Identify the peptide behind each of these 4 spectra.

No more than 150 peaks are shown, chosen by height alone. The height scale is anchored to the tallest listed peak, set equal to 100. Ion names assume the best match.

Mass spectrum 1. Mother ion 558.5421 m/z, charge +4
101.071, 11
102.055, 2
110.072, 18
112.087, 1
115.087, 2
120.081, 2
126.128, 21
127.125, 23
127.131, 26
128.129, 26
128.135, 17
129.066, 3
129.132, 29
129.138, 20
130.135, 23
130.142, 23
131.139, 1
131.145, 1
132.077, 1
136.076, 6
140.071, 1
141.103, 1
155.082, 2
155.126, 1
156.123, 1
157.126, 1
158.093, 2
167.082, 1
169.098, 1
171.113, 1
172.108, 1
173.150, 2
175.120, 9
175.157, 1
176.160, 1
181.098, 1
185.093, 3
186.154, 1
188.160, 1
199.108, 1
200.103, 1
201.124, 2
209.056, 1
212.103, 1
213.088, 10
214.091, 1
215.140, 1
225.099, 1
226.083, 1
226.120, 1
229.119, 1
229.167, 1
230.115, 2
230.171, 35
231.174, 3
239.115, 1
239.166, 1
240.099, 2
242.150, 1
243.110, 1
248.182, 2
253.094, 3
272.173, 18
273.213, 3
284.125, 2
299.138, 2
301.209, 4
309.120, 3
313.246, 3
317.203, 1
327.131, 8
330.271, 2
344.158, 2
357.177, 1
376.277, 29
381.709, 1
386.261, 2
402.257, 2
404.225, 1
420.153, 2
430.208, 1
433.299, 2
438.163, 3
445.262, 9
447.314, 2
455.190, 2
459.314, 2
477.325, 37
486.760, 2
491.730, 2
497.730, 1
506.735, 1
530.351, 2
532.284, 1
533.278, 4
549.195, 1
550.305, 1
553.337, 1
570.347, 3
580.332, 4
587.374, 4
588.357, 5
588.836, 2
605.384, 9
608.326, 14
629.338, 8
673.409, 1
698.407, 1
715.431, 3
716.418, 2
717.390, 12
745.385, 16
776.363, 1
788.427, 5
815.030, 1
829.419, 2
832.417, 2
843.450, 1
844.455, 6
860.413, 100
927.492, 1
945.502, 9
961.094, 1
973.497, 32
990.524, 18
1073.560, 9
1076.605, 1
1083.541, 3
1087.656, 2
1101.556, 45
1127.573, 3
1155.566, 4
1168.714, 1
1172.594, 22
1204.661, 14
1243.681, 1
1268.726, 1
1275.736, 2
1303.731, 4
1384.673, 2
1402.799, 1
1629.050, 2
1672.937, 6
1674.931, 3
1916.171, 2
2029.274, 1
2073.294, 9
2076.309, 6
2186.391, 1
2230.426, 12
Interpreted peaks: 376.277 (y1), 477.325 (y2), 239.166 (y2++), 605.384 (y3), 317.203 (b1), 445.262 (b2), 608.326 (b3), 745.385 (b4), 860.413 (b5), 973.497 (b6), 1101.556 (b7), 1172.594 (b8), 1384.673 (b10), 459.314 (y2-H2O), 587.374 (y3-H2O), 588.357 (y3-NH3), 715.431 (y4-H2O), 716.418 (y4-NH3), 1083.541 (b7-H2O), 1155.566 (b8-NH3), 580.332 (a3), 717.390 (a4), 832.417 (a5), 945.502 (a6), 1073.560 (a7), 141.103 (int(AP-CO)), 169.098 (int(AP)), 172.108 (int(QA-CO)), 185.093 (int(PD-CO)), 200.103 (int(QA)), 201.124 (int(DL-CO)), 212.103 (int(QT-H2O)), 213.088 (int(PD)), 225.099 (int(HD-CO)), 229.119 (int(DL)), 230.115 (int(QT)), 242.150 (int(LQ)), 243.110 (int(NQ)), 253.094 (int(HD)), 284.125 (int(APD)), 327.131 (int(PDN)), 357.177 (int(DLQ)), 455.190 (int(PDNQ)), 101.071 (imm Q), 110.072 (imm H), 136.076 (imm Y), 230.171 (intact tag), 126.128 (reporter), 127.125 (reporter), 127.131 (reporter), 128.129 (reporter), 128.135 (reporter), 129.132 (reporter), 129.138 (reporter), 130.135 (reporter), 130.142 (reporter), 131.139 (reporter), 131.145 (reporter), 214.091 (int(PD) isotope), 231.174 (intact tag isotope)
Leading candidate: (tmt)-SQYHDLQAPDNQQTK(tmt) (confidence 0.99)
Modifications: a TMT 6/10/11-plex tag on the N-terminus and a TMT 6/10/11-plex tag on K15; Theoretical neutral mass: 2230.1384 Da; Mass error: +0.4 ppm

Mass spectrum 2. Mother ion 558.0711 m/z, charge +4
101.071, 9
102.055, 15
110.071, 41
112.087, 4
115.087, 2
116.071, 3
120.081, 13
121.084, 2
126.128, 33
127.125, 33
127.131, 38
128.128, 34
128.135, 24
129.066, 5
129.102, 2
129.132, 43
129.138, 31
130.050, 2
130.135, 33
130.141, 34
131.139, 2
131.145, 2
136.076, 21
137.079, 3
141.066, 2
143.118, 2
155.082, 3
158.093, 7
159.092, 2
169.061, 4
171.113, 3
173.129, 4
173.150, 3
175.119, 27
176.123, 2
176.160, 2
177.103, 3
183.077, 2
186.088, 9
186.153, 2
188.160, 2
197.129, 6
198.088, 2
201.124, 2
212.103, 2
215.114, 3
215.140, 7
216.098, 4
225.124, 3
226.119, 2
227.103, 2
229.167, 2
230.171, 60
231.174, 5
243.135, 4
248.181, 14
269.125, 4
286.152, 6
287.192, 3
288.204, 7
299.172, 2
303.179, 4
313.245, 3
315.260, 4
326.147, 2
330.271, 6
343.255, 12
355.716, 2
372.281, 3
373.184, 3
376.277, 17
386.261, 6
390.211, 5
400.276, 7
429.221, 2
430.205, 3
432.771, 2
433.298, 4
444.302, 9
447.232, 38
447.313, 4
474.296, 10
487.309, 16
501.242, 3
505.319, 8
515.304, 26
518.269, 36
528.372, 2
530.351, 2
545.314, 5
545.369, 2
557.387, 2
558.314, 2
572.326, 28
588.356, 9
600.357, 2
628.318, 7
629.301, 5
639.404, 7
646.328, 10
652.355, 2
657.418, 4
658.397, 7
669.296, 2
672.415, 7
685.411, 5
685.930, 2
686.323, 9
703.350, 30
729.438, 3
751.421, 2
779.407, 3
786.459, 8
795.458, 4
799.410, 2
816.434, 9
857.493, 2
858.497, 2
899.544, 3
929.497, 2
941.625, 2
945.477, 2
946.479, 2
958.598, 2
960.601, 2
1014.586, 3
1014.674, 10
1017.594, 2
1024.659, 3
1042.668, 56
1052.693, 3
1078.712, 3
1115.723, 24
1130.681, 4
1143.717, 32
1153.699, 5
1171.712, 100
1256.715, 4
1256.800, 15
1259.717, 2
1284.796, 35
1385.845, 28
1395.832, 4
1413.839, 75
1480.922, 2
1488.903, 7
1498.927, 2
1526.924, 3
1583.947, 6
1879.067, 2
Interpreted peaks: 175.119 (y1), 303.179 (y2), 390.211 (y3), 447.232 (y4), 518.269 (y5), 646.328 (y6), 703.350 (y7), 816.434 (y8), 945.477 (y9), 287.192 (b1), 400.276 (b2), 515.304 (b3), 572.326 (b4), 685.411 (b5), 1042.668 (b6), 1171.712 (b7), 1284.796 (b8), 1413.839 (b9), 1526.924 (b10), 1583.947 (b11), 158.093 (y1-NH3), 286.152 (y2-NH3), 373.184 (y3-NH3), 429.221 (y4-H2O), 430.205 (y4-NH3), 215.114 (y4-H2O++), 501.242 (y5-NH3), 628.318 (y6-H2O), 629.301 (y6-NH3), 686.323 (y7-NH3), 799.410 (y8-NH3), 1024.659 (b6-H2O), 1153.699 (b7-H2O), 1395.832 (b9-H2O), 372.281 (a2), 487.309 (a3), 657.418 (a5), 1014.674 (a6), 1143.717 (a7), 1256.800 (a8), 1385.845 (a9), 1498.927 (a10), 129.066 (int(AG)), 143.118 (int(GI-CO)), 171.113 (int(GI)), 186.088 (int(GQ)), 198.088 (int(SQ-H2O)), 215.140 (int(EL-CO)), 216.098 (int(SQ)), 225.124 (int(EL-H2O)), 243.135 (int(EL)), 299.172 (int(IGQ)), 528.372 (int(GIK(tmt))), 729.438 (int(K(tmt)ELE)), 101.071 (imm Q), 102.055 (imm E), 112.087 (imm R-NH3), 230.171 (intact tag), 126.128 (reporter), 127.125 (reporter), 127.131 (reporter), 128.128 (reporter), 128.135 (reporter), 129.132 (reporter), 129.138 (reporter), 130.135 (reporter), 130.141 (reporter), 131.139 (reporter), 131.145 (reporter), 176.123 (y1 isotope), 231.174 (intact tag isotope), 946.479 (y9 isotope)
Leading candidate: (tmt)-GLDGIK(tmt)ELEIGQAGSQR (confidence 0.99)
Modifications: a TMT 6/10/11-plex tag on the N-terminus and a TMT 6/10/11-plex tag on K6; Theoretical neutral mass: 2228.2530 Da; Mass error: +1.0 ppm

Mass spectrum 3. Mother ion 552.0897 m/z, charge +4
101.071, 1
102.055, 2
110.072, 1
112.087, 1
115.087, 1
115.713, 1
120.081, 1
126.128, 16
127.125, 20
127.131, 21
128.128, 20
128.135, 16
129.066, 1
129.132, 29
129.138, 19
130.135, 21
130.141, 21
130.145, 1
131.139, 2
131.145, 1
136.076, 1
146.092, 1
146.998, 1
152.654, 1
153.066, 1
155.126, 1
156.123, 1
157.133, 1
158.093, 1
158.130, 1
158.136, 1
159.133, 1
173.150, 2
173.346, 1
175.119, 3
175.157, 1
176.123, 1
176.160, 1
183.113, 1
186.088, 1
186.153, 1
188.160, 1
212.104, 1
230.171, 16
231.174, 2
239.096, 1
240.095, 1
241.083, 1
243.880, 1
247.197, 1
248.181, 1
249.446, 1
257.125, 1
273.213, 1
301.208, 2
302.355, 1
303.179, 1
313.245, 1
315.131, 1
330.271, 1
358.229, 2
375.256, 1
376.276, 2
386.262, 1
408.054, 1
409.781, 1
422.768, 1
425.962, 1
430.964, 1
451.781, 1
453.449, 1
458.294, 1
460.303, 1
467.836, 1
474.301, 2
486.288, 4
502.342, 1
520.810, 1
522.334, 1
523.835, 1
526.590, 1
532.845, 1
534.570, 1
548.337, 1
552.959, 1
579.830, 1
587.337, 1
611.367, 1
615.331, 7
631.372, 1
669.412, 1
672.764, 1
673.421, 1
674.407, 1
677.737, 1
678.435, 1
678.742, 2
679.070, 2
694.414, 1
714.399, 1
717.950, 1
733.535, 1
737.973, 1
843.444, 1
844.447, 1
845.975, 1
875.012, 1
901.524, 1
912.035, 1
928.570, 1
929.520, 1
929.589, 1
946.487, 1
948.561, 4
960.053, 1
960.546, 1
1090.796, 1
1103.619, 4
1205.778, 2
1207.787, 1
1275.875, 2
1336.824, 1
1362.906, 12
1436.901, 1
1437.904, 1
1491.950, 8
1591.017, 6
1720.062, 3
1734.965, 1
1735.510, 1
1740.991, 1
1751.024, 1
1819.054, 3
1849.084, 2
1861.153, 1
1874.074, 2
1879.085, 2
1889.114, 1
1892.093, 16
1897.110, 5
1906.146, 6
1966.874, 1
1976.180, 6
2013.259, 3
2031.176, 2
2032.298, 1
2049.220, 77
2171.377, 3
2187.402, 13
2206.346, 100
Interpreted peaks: 376.276 (y1), 733.535 (y2), 1090.796 (y3), 1275.875 (y5), 425.962 (y5+++), 1362.906 (y6), 1491.950 (y7), 1591.017 (y8), 1720.062 (y9), 301.208 (b1), 358.229 (b2), 486.288 (b3), 615.331 (b4), 714.399 (b5), 843.444 (b6), 273.213 (a1), 458.294 (a3), 587.337 (a4), 101.071 (imm Q), 102.055 (imm E), 230.171 (intact tag), 126.128 (reporter), 127.125 (reporter), 127.131 (reporter), 128.128 (reporter), 128.135 (reporter), 129.132 (reporter), 129.138 (reporter), 130.135 (reporter), 130.141 (reporter), 130.145 (reporter), 131.139 (reporter), 131.145 (reporter), 231.174 (intact tag isotope)
Leading candidate: (tmt)-AGQEVESGQK(tmt)K(tmt)K(tmt) (confidence 0.90)
Modifications: a TMT 6/10/11-plex tag on the N-terminus, a TMT 6/10/11-plex tag on K10, a TMT 6/10/11-plex tag on K11 and a TMT 6/10/11-plex tag on K12; Theoretical neutral mass: 2204.3300 Da; Mass error: -0.1 ppm

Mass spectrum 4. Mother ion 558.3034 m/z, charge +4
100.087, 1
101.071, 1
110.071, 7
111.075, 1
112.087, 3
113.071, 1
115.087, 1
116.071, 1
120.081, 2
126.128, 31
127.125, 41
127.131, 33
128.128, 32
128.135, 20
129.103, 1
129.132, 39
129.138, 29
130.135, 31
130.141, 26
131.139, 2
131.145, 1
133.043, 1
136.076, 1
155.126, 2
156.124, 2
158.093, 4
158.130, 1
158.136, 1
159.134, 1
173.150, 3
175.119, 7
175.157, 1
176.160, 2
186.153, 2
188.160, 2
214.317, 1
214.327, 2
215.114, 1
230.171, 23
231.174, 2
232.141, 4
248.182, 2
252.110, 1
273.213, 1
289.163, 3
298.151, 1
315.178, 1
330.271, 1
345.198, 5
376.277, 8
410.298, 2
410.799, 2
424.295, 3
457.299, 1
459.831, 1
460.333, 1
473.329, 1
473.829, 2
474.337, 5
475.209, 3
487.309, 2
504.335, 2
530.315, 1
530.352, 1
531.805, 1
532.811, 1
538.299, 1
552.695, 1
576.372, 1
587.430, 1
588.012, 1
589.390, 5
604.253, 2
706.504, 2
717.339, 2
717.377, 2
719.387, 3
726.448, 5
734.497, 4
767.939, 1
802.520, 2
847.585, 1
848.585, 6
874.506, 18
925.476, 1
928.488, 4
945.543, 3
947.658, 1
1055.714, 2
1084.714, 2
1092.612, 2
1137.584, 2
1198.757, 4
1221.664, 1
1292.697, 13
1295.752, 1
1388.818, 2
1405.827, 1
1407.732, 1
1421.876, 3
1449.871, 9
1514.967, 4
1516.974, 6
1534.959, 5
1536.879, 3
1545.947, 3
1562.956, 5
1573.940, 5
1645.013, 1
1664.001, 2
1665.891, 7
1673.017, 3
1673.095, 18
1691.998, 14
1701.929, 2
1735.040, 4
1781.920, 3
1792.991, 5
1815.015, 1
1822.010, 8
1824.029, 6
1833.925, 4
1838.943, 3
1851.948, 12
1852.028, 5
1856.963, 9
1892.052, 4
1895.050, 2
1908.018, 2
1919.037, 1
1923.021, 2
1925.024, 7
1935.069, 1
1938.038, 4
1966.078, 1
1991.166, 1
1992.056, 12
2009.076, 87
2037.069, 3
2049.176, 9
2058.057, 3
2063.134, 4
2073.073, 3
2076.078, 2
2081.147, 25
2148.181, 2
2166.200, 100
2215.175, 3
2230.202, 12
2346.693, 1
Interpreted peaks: 175.119 (y1), 232.141 (y2), 345.198 (b1), 874.506 (b4), 945.543 (b5), 1092.612 (b6), 1449.871 (b7), 1562.956 (b8), 1691.998 (b9), 1852.028 (b10), 158.093 (y1-NH3), 215.114 (y2-NH3), 315.178 (y3-CH4SO), 475.209 (y4-CH4SO), 604.253 (y5-CH4SO), 717.339 (y6-CH4SO), 1221.664 (y8-CH4SO), 1292.697 (y9-CH4SO), 1407.732 (y10-CH4SO), 1822.010 (y12-CH4SO), 538.299 (b6-NH3++), 1935.069 (b11-CH4SO), 1421.876 (a7), 1534.959 (a8), 1664.001 (a9), 1824.029 (a10), 2230.202 (p), 112.087 (imm R-NH3), 120.081 (imm F), 133.043 (imm C(cam)), 230.171 (intact tag), 126.128 (reporter), 127.125 (reporter), 127.131 (reporter), 128.128 (reporter), 128.135 (reporter), 129.132 (reporter), 129.138 (reporter), 130.135 (reporter), 130.141 (reporter), 131.139 (reporter), 131.145 (reporter), 231.174 (intact tag isotope)
Leading candidate: (tmt)-DGK(tmt)DAFK(tmt)IEC(cam)M(ox)GR (confidence 0.90)
Modifications: a TMT 6/10/11-plex tag on the N-terminus, a TMT 6/10/11-plex tag on K3, a TMT 6/10/11-plex tag on K7, carbamidomethylation on C10 and oxidation on M11; Theoretical neutral mass: 2229.1854 Da; Mass error: -0.4 ppm

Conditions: Organism: Homo sapiens. Proteolysis: trypsin. Mass spectrometer: Q Exactive HF-X. Charge deconvolution was applied to those fragments whose charge was readable.